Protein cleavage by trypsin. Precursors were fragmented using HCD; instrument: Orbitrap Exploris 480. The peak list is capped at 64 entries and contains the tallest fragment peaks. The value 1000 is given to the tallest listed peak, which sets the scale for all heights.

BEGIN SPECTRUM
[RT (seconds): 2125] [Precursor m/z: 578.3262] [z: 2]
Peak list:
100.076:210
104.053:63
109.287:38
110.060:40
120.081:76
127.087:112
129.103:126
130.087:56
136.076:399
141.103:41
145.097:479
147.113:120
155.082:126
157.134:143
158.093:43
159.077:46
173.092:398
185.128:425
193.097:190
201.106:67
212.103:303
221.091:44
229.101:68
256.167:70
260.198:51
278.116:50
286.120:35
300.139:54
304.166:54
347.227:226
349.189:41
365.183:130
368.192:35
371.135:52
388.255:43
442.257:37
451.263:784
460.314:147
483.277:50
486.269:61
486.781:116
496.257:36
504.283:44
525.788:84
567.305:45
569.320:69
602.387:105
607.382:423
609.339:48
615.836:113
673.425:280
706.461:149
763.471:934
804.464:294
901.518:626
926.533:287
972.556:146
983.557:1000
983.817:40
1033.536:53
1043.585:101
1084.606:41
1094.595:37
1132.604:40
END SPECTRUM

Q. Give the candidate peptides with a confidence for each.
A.
1) ATGYGVFLSIK, very strong

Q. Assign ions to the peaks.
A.
983.557 y(9)
763.471 y(7)
145.097 a(2)
607.382 y(5)
136.076 Imm-Y
173.092 b(2)
212.103 b(3)-H2O
926.533 y(8)
347.227 y(3)
193.097 internal GY-CO
460.314 y(4)
129.103 y(1)-H2O
155.082 b(2)-H2O
147.113 y(1)
120.081 Imm-F
569.320 parent-H2O 2+
130.087 y(1)-NH3
304.166 internal GVF
260.198 y(2)
483.277 y(9)-H2O 2+
278.116 internal GYG
159.077 internal TG
221.091 internal GY
1084.606 y(10)
Probable second peptide in the scan: LAAPMATLLGAK, 2+, precursor 578.84. Ions: b(2) 185.128, b(3) 256.167, y(4) 388.255, y(6) 602.387, y(7) 673.425, y(8) 804.464, y(9) 901.518, y(10) 972.556